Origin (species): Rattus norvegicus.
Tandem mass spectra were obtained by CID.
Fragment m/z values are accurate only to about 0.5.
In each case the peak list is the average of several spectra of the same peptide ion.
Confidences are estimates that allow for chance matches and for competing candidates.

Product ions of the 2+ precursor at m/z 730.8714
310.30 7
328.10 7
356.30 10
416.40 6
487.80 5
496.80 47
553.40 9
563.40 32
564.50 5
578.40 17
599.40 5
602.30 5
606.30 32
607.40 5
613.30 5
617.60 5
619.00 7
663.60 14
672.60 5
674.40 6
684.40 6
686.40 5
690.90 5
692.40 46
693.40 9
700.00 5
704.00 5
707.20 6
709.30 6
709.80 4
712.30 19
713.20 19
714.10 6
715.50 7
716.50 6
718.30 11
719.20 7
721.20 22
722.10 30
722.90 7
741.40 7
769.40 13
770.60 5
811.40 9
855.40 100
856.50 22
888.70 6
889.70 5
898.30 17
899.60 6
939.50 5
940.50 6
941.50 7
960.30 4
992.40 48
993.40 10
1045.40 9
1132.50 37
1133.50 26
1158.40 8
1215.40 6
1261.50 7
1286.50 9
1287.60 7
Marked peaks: 416.40 is y3 | 563.40 is y4 | 692.40 is y5 | 855.40 is y6 | 992.40 is y7 | 496.80 is y7 2+ | 553.40 is y8 2+ | 619.00 is y9 2+ | 356.30 is b3 | 606.30 is b5 | 769.40 is b6 | 898.30 is b7 | 1045.40 is b8 | 1158.40 is b9 | 1286.50 is b10 | 674.40 is y5-H2O | 328.10 is a3 | 741.40 is a6 | 722.10 is prec-H2O 2+ | 564.50 is y4 isotope | 607.40 is b5 isotope | 693.40 is y5 isotope | 770.60 is b6 isotope | 856.50 is y6 isotope | 993.40 is y7 isotope | 1287.60 is b10 isotope
Peptide call: Q[-17.0265]LMLHYEFLQR (99%)
Mods: cyclisation to pyroglutamate on Q1 | Calculated monoisotopic mass: 1459.7282 Da | Intensity explained: 60% | Bond coverage: 9 of 10 | Protein: Complement component C8 beta chain (C8b, P55314) | Order taken from the database: Q1-L2